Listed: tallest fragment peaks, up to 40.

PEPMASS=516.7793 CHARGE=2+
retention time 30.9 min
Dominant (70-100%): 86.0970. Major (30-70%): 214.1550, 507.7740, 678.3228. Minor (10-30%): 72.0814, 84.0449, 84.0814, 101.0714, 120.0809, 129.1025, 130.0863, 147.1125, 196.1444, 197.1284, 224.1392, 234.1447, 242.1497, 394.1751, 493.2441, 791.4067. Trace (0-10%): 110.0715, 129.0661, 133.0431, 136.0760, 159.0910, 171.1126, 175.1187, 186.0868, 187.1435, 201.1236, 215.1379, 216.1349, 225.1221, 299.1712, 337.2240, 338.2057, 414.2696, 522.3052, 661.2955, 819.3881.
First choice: QLLGQVC[+57.0215]SK
Posterior probability: 99%
Next best: -
Elemental formula: C43H77N13O14S; Precursor mass error: +0.7 ppm; Share of listed intensity explained: 80%; Bond coverage: 6 of 8; Residues the ladder does not order: Q1-L2, G4-Q5
Peak identities:
147.1125,y_1 +K
234.1447,y_2 +S
394.1751,y_3 +C[+57.0215]
493.2441,y_4 +V
678.3228,y_6 +GQ
791.4067,y_7 +L
242.1497,b_2 +QL
129.1025,y_1-H2O
130.0863,y_1-NH3
216.1349,y_2-H2O
661.2955,y_6-NH3
224.1392,b_2-H2O
225.1221,b_2-NH3
337.2240,b_3-H2O
338.2057,b_3-NH3
522.3052,b_5-H2O
101.0714,a_1
214.1550,a_2
507.7740,parent-H2O^2
171.1126,LG internal
186.0868,GQ internal
299.1712,LGQ internal
72.0814,imm. V
84.0449,imm. Q-NH3
84.0814,imm. K-NH3
86.0970,imm. L/I
133.0431,imm. C(cam)

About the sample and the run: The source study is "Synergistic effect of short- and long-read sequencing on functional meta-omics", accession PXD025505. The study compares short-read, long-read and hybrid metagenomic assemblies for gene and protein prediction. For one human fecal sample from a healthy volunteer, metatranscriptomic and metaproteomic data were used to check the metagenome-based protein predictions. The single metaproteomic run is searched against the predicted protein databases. Conditions of this sample: organism: human gut metagenome; material: feces; clinical group: healthy; extract: protein fraction from sequential DNA/RNA/protein extraction, in-gel tryptic digest. The digestion used trypsin. Recorded on Q Exactive HF.